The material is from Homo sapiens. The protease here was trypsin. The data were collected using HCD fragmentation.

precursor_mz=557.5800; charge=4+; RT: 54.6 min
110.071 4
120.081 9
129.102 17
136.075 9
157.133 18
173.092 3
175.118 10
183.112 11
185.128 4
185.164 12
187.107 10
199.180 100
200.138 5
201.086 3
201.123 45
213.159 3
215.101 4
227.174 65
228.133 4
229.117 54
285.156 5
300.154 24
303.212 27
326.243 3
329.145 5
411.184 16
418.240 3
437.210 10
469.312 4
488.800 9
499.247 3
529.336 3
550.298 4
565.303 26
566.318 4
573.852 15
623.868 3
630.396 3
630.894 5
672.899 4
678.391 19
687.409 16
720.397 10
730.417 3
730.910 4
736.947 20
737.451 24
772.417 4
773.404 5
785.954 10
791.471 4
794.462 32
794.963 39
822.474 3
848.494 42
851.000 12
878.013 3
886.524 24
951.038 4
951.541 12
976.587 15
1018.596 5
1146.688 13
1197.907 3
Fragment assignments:
303.212	y2 +RK
418.240	y3 +D
565.303	y4 +F
678.391	y5 +I
791.471	y6 +L
848.494	y7 +G
976.587	y8 +K
488.800	y8^2
1146.688	y10 +GI
573.852	y10^2
630.396	y11^2 +I
687.409	y12^2 +N
736.947	y13^2 +V
794.462	y14^2 +D
851.000	y15^2 +L
886.524	y16^2 +A
951.038	y17^2 +E
227.174	b2 +LL
326.243	b3 +V
129.102	y1-H2O
785.954	y14-NH3^2
878.013	y16-NH3^2
199.180	a2
157.133	int AL-CO
173.092	int EA-CO
185.128	int AL
185.164	int LV-CO
187.107	int DV-CO
200.138	int NI-CO
201.086	int EA
201.123	int VE-CO
213.159	int LV
215.101	int DV
228.133	int NI
229.117	int VE
285.156	int NIG
300.154	int VEA
329.145	int DVN
120.081	immonium F
630.894	y11^2+i
737.451	y13^2+i
794.963	y14^2+i
951.541	y17^2+i
Top hit: LLVEALDVNIGIKGLIFDRK as its M+1 isotope 90%
PTMs: none
Formula: C103H176N26O28
Calculated mass: 2225.3147 Da
Share of listed intensity explained: 86%
Bond coverage: 16 of 19
Source protein: Gamma-butyrobetaine dioxygenase (BBOX1, O75936)
Position in protein: 53-72
Neutral mass: 2226.291 Da (M+1 peak)
Residues the ladder does not order: G11-I12, R19-K20